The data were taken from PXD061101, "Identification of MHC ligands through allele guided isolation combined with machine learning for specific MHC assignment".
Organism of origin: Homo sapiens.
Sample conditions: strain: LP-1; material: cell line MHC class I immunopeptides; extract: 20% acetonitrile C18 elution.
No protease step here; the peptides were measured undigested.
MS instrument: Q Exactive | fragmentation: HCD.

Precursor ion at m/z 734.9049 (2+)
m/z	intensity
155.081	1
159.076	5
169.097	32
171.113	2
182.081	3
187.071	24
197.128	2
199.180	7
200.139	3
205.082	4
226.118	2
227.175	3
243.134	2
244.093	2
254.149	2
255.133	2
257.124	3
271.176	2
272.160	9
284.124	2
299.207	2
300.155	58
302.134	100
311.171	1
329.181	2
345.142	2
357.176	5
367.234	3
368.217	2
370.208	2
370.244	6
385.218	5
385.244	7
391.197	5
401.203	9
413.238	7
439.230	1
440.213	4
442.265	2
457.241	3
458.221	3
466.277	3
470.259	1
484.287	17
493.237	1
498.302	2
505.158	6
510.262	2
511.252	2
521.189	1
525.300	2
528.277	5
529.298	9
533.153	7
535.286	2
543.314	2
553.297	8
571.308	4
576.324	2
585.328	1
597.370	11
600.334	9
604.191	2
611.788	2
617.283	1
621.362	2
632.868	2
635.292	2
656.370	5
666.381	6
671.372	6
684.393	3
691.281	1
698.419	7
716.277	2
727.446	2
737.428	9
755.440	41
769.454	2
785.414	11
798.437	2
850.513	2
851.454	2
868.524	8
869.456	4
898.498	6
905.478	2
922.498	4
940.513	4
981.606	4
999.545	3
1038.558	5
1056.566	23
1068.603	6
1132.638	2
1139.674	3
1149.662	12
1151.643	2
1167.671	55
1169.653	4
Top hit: GELIGTLNAAKVPAD (confident, 99%)
PTMs: none
Precursor mass error: +1.3 ppm
Share of listed intensity explained: 71%
Bonds covered: 12 of 14
Protein's organism: Homo sapiens
Marked peaks:
205.082	y2
302.134	y3
401.203	y4
529.298	y5
600.334	y6
671.372	y7
785.414	y8
898.498	y9
999.545	y10
1056.566	y11
1169.653	y12
585.328	y12 2+
187.071	b2
300.155	b3
413.238	b4
470.259	b5
571.308	b6
684.393	b7
798.437	b8
940.513	b10
1068.603	b11
1167.671	b12
632.868	b13 2+
284.124	y3-H2O
1038.558	y11-H2O
1151.643	y12-H2O
576.324	y12-H2O 2+
553.297	b6-H2O
666.381	b7-H2O
851.454	b9-H2O
922.498	b10-H2O
1149.662	b12-H2O
159.076	a2
272.160	a3
385.244	a4
442.265	a5
543.314	a6
1139.674	a12
169.097	int(PA)
171.113	int(IG)
197.128	int(VP)
199.180	int(LI-CO)
200.139	int(AK)
227.175	int(LI)
243.134	int(EL)
257.124	int(NAA)
271.176	int(AAK)
299.207	int(AKV)
311.171	int(TLN-H2O)
329.181	int(TLN)
370.208	int(LNAA)
370.244	int(AAKV)
385.218	int(NAAK)